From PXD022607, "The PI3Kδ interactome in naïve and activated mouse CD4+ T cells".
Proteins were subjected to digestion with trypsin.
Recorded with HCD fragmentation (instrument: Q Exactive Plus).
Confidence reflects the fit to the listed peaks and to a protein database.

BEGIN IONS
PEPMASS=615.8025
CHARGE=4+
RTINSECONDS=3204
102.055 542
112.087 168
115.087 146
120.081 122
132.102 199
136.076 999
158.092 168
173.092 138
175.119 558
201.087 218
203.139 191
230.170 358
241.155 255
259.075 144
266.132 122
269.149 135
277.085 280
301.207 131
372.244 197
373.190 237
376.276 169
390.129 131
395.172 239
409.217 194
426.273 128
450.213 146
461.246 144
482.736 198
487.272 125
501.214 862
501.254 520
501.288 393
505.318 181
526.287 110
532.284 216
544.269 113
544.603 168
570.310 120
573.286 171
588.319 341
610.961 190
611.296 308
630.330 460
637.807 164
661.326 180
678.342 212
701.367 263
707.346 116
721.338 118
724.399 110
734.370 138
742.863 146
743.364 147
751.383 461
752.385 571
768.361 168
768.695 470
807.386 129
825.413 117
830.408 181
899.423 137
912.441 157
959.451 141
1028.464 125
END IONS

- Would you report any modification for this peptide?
  Yes. What should be reported: a TMT 6/10/11-plex tag on the N-terminus.

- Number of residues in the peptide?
  It contains 20 residues.

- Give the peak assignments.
  175.119 is y1, 461.246 is y4, 532.284 is y5, 661.326 is y6, 409.217 is y7++, 573.286 is y10++, 637.807 is y11++, 751.383 is y13++, 501.254 is y13+++, 544.269 is y14+++, 610.961 is y16+++, 301.207 is b1, 372.244 is b2, 501.288 is b3, 630.330 is b4, 701.367 is b5, 830.408 is b6, 959.451 is b7, 158.092 is y1-NH3, 707.346 is y12-NH3++, 742.863 is y13-NH3++, 807.386 is y14-NH3++, 611.296 is precursor-H2O++++, 102.055 is immonium E, 112.087 is immonium R-NH3, 230.170 is whole tag, 544.603 is y14+++ iso1, 743.364 is y13-NH3++ iso1

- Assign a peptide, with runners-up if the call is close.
  [TMT6plex]-AAEEAEEAREQAEREAAQSR
Assignment confidence: 99%

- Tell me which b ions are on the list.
  b1, b2, b3, b4, b5, b6 and b7.